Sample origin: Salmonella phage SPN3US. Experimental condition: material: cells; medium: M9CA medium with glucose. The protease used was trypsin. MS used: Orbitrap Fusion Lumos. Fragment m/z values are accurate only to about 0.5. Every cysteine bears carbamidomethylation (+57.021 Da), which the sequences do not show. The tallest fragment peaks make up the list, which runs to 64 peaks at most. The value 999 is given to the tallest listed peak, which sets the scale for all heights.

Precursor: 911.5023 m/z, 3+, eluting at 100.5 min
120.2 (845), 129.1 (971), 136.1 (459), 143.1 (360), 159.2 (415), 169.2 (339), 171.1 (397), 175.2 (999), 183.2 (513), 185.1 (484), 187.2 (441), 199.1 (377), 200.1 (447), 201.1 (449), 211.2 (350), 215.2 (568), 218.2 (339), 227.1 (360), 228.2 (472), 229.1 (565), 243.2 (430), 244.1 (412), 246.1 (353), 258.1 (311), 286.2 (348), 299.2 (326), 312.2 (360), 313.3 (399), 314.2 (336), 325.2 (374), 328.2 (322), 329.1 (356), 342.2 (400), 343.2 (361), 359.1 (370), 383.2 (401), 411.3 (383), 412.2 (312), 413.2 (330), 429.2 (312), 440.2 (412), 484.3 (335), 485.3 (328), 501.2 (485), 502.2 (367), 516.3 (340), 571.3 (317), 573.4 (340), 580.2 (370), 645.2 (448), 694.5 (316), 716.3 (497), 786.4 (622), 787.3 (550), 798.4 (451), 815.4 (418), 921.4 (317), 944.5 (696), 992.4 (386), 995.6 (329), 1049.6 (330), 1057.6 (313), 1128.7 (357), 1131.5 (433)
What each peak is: 143.1 = a2, 171.1 = b2, 175.2 = y1, 299.2 = b3, 516.3 = y4, 645.2 = y5, 716.3 = y6, 815.4 = y7, 944.5 = y8, 1049.6 = b10, 1057.6 = y9, 1128.7 = y10
Leading candidate: GIKPPTIINDVAVNGDAIEVAELIDR
Posterior probability: 0.90
Mods: none
Chemical formula: C120H202N32O40
Explained intensity: 20%
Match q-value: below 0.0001
Protein: Putative DNA-directed RNA polymerase beta subunit 1 (SPN3US_0023, G5DEB6)
Residues: 32-57
Organism: Salmonella phage
Order taken from the database: G1-I2, P4-D10, V11-D16, L23-D25